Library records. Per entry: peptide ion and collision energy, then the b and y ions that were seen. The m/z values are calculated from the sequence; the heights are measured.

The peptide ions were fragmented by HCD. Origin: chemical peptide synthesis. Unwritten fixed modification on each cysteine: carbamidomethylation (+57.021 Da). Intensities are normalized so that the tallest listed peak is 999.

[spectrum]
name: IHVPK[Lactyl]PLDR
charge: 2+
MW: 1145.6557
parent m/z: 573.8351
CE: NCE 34
175.119	181 = y1
224.139	4 = b4(2+)
251.150	637 = b2
290.146	5 = y2
350.219	310 = b3
399.229	58 = y6(2+)
448.764	8 = y7(2+)
500.283	71 = y4
517.293	12 = y8(2+)
700.399	29 = y5
797.452	999 = y6
896.520	346 = y7

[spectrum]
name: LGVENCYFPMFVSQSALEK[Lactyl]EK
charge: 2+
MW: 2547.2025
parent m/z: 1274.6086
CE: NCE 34
147.113	63 = y1
171.113	49 = b2
270.181	109 = b3
276.155	92 = y2
399.224	102 = b4
476.271	292 = y3
513.267	194 = b5
605.314	246 = y4
718.398	216 = y5
783.398	47 = y13(2+)
789.435	188 = y6
876.467	288 = y7
1004.526	132 = y8
1091.558	521 = y9
1190.626	267 = y10
1337.695	187 = y11
1468.735	75 = y12
1565.788	999 = y13
1712.856	160 = y14

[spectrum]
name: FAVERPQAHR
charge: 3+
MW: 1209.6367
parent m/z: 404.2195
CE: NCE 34
175.119	867 = y1
192.111	36 = y3(2+)
219.113	180 = b2
302.166	63 = b5(2+)
304.667	110 = y5(2+)
312.178	78 = y2
382.717	386 = y6(2+)
383.215	176 = y3
447.239	253 = y7(2+)
496.773	999 = y8(2+)
511.274	62 = y4
532.291	960 = y9(2+)
608.326	662 = y5

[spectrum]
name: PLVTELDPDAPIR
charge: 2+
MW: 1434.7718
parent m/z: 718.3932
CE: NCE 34
175.119	134 = y1
211.144	774 = b2
288.203	18 = y2
310.213	172 = b3
385.256	73 = y3
411.260	56 = b4
456.293	562 = y4
540.303	54 = b5
571.320	18 = y5
653.387	17 = b6
668.373	999 = y6
768.414	31 = b7
783.400	180 = y7
896.484	201 = y8
1025.526	171 = y9
1126.574	538 = y10
1225.642	371 = y11
1338.726	70 = y12

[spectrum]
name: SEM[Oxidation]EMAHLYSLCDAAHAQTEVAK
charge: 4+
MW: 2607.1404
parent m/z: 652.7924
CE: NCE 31
147.113	95 = y1
159.113	20 = y3(2+)
217.082	145 = b2
218.150	86 = y2
317.218	30 = y3
338.187	2 = y6(2+)
364.117	23 = b3
373.706	12 = y7(2+)
416.652	19 = b7(2+)
442.235	46 = y8(2+)
446.261	6 = y4
473.194	8 = b8(2+)
477.754	30 = y9(2+)
493.160	9 = b4
513.272	61 = y10(2+)
547.309	29 = y5
570.786	7 = y11(2+)
638.644	8 = y17(3+)
645.267	7 = b17(3+)
675.367	39 = y6
695.237	4 = b6
746.404	999 = y7
750.859	13 = y14(2+)
821.352	3 = b22(3+)
832.296	3 = b7
883.463	63 = y8
945.380	15 = b8
954.500	22 = y9
1025.537	17 = y10
1108.444	10 = b9
1140.564	3 = y11

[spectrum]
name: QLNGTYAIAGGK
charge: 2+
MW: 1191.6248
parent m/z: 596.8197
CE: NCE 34
147.113	176 = y1
204.134	236 = y2
242.150	216 = b2
261.156	600 = y3
332.193	999 = y4
356.193	52 = b3
445.277	402 = y5
516.314	597 = y6
679.377	579 = y7
780.425	208 = y8
837.446	447 = y9
951.489	762 = y10
989.505	40 = b10
1064.573	92 = y11

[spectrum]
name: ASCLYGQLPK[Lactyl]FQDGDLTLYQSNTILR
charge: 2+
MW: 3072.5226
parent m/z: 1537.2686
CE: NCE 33
159.076	33 = b2
175.119	314 = y1
288.203	204 = y2
401.287	111 = y3
432.191	30 = b4
502.335	161 = y4
616.378	191 = y5
652.276	334 = b6
703.410	598 = y6
831.468	651 = y7
876.898	117 = b15(2+)
983.964	35 = b17(2+)
994.532	999 = y8
1091.063	237 = y18(2+)
1107.616	564 = y9
1147.605	68 = y19(2+)
1208.663	611 = y10
1321.747	719 = y11
1436.774	142 = y12
1493.796	979 = y13
1608.823	437 = y14
1736.881	354 = y15
1883.950	402 = y16